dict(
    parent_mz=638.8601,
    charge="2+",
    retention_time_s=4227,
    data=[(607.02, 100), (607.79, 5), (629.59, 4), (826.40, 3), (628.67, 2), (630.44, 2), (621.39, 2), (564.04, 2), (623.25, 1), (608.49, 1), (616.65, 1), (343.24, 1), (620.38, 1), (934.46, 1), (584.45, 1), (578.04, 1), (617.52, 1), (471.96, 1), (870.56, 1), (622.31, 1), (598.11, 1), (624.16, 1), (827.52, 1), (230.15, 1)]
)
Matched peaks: 826.40 [b5] | 827.52 [b5 iso1]
What it could be:
  [TMT6plex]-ILQLEM[Oxidation]ER - high, 90%
Mods: a TMT 6/10/11-plex tag on the N-terminus and oxidation on M6; Calculated monoisotopic mass: 1275.7060 Da; Explained intensity: 3%; Bond coverage: 1 of 7; Order not fixed by the main ion series: I1-E5, M6-R8

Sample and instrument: This sample is of Synechococcus elongatus PCC 7942 = FACHB-805 origin. The study asks how the circadian clock controls glycogen metabolism in the cyanobacterium Synechococcus elongatus PCC 7942, focusing on rhythmic condensation of glycogen synthase GlgA. Cells collected at dawn and dusk were separated into insoluble pellet and soluble supernatant fractions, and their proteomes were compared by TMT-labelled quantitative proteomics. Conditions of this sample: strain: PCC 7942; time: dawn; extract: soluble supernatant fraction. The protease here was trypsin. Acquired on Orbitrap Fusion Lumos with CID. The fragment scans are low resolution (about ±0.5 m/z).